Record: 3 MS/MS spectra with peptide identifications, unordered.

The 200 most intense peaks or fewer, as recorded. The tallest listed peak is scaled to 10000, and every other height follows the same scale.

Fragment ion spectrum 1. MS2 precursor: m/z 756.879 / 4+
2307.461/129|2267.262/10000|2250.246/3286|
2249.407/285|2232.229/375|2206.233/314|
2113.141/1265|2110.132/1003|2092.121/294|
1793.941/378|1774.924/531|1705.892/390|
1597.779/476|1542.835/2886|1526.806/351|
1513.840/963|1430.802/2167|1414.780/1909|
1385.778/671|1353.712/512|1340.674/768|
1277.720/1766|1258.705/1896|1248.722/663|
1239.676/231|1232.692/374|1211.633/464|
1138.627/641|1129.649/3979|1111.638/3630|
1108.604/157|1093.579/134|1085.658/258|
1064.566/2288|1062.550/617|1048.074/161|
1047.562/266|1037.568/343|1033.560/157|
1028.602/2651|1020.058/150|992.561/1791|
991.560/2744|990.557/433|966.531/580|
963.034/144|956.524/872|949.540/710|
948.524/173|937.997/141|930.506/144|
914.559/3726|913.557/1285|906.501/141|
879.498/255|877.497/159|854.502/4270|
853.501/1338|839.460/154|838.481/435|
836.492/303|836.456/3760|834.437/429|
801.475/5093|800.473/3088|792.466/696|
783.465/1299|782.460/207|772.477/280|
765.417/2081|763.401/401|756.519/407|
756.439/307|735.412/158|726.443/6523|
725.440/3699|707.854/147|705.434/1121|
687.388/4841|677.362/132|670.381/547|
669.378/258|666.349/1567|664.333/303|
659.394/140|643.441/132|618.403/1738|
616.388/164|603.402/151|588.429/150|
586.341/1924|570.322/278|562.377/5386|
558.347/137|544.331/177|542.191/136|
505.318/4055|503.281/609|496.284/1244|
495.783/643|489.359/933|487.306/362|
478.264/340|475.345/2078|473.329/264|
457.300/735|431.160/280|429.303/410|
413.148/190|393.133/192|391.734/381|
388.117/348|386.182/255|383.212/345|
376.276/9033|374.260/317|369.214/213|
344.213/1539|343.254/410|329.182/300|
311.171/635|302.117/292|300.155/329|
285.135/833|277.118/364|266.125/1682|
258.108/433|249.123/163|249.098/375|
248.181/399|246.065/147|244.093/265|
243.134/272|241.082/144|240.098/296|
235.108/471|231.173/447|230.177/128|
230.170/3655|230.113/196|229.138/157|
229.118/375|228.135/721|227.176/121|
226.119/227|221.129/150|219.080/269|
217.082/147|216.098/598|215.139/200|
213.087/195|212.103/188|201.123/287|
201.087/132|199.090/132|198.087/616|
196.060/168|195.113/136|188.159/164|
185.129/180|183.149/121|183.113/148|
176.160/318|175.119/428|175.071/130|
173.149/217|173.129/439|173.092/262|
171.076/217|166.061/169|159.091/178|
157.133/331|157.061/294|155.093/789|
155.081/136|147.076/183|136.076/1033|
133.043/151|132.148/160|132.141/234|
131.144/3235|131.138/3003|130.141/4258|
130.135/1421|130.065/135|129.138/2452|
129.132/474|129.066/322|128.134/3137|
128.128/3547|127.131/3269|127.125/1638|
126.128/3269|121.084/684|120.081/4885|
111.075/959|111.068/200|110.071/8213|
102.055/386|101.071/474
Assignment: [TMT6plex]-LC[Carbamidomethyl]YVALDFEQEM[Oxidation]ATAASSSSLEK[TMT6plex] (99%)
Mods: a TMT 6/10/11-plex tag on the N-terminus, carbamidomethylation on C2, oxidation on M12 and a TMT 6/10/11-plex tag on K23
Interpreted peaks: 101.071 [Q immonium]; 102.055 [E immonium]; 120.081 [F immonium]; 121.084 [F immonium 13C]; 126.128 [reporter ion]; 127.125 [reporter ion]; 127.131 [reporter ion]; 128.128 [reporter ion]; 128.134 [reporter ion]; 129.132 [reporter ion]; 129.138 [reporter ion]; 130.135 [reporter ion]; 130.141 [reporter ion]; 131.138 [reporter ion]; 131.144 [reporter ion]; 132.141 [reporter ion 13C]; 132.148 [reporter ion 13C]; 133.043 [C(cam) immonium]; 136.076 [Y immonium]; 212.103 [internal AAS-H2O]; 230.113 [internal AAS]; 230.170 [whole tag]; 231.173 [whole tag 13C]; 300.155 [internal ALD]; 343.254 [b1]; 344.213 [y4-H2O^2]; 376.276 [y1]; 487.306 [y2-H2O]; 503.281 [b2]; 505.318 [y2]; 618.403 [y3]; 666.349 [b3]; 705.434 [y4]; 765.417 [b4]; 792.466 [y5]; 836.456 [b5]; 879.498 [y6]; 948.524 [y7-H2O]; 949.540 [b6]; 966.531 [y7]; 1037.568 [y8]; 1064.566 [b7]; 1108.604 [y9]; 1211.633 [b8]; 1340.674 [b9]; 1597.779 [b11]

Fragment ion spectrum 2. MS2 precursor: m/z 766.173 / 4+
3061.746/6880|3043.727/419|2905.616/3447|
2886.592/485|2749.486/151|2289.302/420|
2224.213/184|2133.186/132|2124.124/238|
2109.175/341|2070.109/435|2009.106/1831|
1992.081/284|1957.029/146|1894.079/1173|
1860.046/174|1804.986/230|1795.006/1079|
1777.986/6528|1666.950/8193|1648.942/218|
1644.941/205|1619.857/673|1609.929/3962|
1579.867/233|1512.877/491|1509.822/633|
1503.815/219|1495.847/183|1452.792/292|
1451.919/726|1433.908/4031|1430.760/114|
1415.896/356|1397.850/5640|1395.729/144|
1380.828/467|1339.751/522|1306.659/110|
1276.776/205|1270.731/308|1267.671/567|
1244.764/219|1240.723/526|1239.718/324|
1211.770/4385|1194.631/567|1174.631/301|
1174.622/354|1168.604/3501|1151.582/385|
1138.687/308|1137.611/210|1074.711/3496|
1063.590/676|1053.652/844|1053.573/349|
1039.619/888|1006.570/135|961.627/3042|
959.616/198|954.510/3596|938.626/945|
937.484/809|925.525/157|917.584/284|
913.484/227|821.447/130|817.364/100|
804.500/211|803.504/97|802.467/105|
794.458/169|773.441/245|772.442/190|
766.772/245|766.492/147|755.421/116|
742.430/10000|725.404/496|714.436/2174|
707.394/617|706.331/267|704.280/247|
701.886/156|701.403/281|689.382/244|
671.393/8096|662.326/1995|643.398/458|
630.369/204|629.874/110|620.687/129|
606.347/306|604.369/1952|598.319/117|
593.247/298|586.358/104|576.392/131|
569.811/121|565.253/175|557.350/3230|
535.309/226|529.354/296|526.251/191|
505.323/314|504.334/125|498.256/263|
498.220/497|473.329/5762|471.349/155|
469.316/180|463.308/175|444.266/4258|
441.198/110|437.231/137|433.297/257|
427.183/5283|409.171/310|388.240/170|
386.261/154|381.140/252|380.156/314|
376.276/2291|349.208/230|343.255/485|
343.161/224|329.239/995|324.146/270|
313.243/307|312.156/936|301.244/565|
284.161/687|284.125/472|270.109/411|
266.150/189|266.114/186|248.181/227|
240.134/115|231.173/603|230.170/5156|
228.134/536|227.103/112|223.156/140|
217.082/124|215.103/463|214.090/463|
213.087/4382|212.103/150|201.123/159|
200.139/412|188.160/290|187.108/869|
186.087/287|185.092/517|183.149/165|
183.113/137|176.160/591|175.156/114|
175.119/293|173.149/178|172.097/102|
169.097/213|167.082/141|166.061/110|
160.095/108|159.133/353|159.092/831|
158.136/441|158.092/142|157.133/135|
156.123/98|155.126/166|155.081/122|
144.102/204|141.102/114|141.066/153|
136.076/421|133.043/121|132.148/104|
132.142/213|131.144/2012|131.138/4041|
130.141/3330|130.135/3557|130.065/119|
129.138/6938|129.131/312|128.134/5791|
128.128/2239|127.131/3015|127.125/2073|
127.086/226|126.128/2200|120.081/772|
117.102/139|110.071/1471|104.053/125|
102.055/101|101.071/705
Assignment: [TMT6plex]-VDINAPDVDVQGPDWHLK[TMT6plex]MPK[TMT6plex] (99%)
Mods: a TMT 6/10/11-plex tag on the N-terminus, a TMT 6/10/11-plex tag on K18 and a TMT 6/10/11-plex tag on K21; Protein's organism: Homo sapiens
Interpreted peaks: 101.071 [Q immonium]; 104.053 [M immonium]; 110.071 [H immonium]; 126.128 [reporter ion]; 127.086 [internal GP-CO]; 127.125 [reporter ion]; 127.131 [reporter ion]; 128.128 [reporter ion]; 128.134 [reporter ion]; 129.131 [reporter ion]; 129.138 [reporter ion]; 130.135 [reporter ion]; 130.141 [reporter ion]; 131.138 [reporter ion]; 131.144 [reporter ion]; 132.142 [reporter ion 13C]; 132.148 [reporter ion 13C]; 141.102 [internal AP-CO]; 155.081 [internal GP]; 158.092 [internal NA-CO]; 159.092 [W immonium]; 160.095 [W immonium 13C]; 169.097 [internal AP]; 185.092 [internal PD-CO]; 186.087 [internal NA]; 187.108 [internal DV-CO]; 200.139 [internal IN-CO]; 213.087 [internal PD]; 214.090 [internal PD 13C]; 215.103 [internal DV]; 228.134 [internal IN]; 230.170 [whole tag]; 231.173 [whole tag 13C]; 270.109 [internal GPD]; 284.125 [internal APD]; 301.244 [a1]; 312.156 [internal PDV]; 324.146 [internal WH]; 329.239 [b1]; 343.161 [internal DIN]; 376.276 [y1]; 427.183 [internal PDVD]; 437.231 [internal WHL]; 444.266 [b2]; 471.349 [internal LK[TMT6plex]]; 473.329 [y2]; 526.251 [internal PDVDV]; 529.354 [a3]; 557.350 [b3]; 586.358 [y3-H2O]; 604.369 [y3]; 643.398 [a4]; 671.393 [b4]; 714.436 [a5]; 725.404 [b5-NH3]; 742.430 [b5]; 937.484 [b7-NH3]; 954.510 [b7]; 961.627 [y4]; 1006.570 [internal PDWHLK[TMT6plex]]; 1053.573 [b8]; 1074.711 [y5]; 1151.582 [b9-NH3]; 1168.604 [b9]; 1211.770 [y6]; 1267.671 [b10]; 1380.828 [y7-NH3]; 1395.729 [b11]; 1397.850 [y7]; 1495.847 [y8-NH3]; 1512.877 [y8]; 1609.929 [y9]; 1648.942 [y10-H2O]; 1666.950 [y10]; 1777.986 [y11-NH3]; 1795.006 [y11]; 1894.079 [y12]; 1992.081 [y13-NH3]; 2009.106 [y13]

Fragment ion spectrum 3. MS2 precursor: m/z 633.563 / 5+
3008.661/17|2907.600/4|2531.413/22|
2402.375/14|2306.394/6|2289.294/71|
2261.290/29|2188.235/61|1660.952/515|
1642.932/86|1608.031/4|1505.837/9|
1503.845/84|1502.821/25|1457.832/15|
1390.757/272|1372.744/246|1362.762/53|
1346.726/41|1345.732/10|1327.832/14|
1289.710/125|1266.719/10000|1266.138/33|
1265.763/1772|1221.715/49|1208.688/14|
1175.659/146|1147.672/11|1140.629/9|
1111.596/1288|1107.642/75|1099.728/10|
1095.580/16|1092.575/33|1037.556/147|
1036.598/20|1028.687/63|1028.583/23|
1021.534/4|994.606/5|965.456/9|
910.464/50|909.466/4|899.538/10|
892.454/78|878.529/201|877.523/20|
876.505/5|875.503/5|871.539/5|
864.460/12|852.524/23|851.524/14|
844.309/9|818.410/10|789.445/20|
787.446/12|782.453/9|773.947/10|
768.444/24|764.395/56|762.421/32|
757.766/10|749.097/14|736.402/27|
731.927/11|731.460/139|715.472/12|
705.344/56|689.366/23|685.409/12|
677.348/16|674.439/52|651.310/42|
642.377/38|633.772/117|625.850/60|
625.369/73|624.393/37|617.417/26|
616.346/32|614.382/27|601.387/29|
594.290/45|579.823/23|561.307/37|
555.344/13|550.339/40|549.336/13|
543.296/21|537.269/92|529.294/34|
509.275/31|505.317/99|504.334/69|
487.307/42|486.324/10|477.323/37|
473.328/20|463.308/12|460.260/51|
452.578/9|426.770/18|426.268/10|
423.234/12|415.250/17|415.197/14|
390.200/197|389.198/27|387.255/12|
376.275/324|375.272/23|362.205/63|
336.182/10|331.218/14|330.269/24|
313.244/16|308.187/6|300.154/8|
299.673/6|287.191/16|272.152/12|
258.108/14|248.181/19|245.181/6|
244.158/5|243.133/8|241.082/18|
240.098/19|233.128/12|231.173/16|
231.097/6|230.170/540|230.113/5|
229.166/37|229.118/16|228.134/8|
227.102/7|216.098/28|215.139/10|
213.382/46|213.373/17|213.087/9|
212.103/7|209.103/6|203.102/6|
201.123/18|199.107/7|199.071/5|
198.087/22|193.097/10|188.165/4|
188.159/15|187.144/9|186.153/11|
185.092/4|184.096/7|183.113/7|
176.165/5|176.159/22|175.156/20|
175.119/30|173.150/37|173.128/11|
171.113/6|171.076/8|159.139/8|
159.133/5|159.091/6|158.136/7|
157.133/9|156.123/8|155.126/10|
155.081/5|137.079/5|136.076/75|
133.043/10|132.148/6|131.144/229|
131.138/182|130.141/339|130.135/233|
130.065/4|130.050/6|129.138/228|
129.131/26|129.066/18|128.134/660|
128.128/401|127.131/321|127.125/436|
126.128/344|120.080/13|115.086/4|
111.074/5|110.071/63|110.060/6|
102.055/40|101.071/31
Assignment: [TMT6plex]-TETQEK[TMT6plex]NTLPTK[TMT6plex]ETIEQEK[TMT6plex] (90%)
Mods: a TMT 6/10/11-plex tag on the N-terminus, a TMT 6/10/11-plex tag on K6, a TMT 6/10/11-plex tag on K12 and a TMT 6/10/11-plex tag on K19; Protein's organism: Homo sapiens
Interpreted peaks: 101.071 [Q immonium]; 102.055 [E immonium]; 126.128 [reporter ion]; 127.125 [reporter ion]; 127.131 [reporter ion]; 128.128 [reporter ion]; 128.134 [reporter ion]; 129.131 [reporter ion]; 129.138 [reporter ion]; 130.135 [reporter ion]; 130.141 [reporter ion]; 131.138 [reporter ion]; 131.144 [reporter ion]; 132.148 [reporter ion 13C]; 230.170 [whole tag]; 231.173 [whole tag 13C]; 244.158 [y2-H2O^2]; 308.187 [y3-H2O^2]; 331.218 [b1]; 376.275 [y1]; 460.260 [b2]; 487.307 [y2-H2O]; 505.317 [y2]; 543.296 [b3-H2O]; 561.307 [b3]; 579.823 [b6-NH3^2]; 616.346 [y3-NH3]; 689.366 [b4]; 731.927 [y8^2]; 762.421 [y4]; 773.947 [y9-NH3^2]; 782.453 [y9^2]; 818.410 [b5]; 875.503 [y5]; 876.505 [y5 13C]; 1147.672 [a6]; 1175.659 [b6]; 1289.710 [b7]; 1362.762 [a8]; 1372.744 [b8-H2O]; 1390.757 [b8]; 1503.845 [b9]; 1642.932 [y10-H2O]; 1660.952 [y10]; 2188.235 [b13]; 2261.290 [a14]; 2289.294 [b14]; 2402.375 [b15]; 2531.413 [b16]

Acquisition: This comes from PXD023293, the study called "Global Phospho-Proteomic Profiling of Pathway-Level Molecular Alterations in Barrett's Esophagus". The sample was prepared from Homo sapiens. The protein sample was treated with trypsin for digestion. Instrument for these spectra: Q Exactive HF-X. Note that fragments of known charge are reported as if singly charged.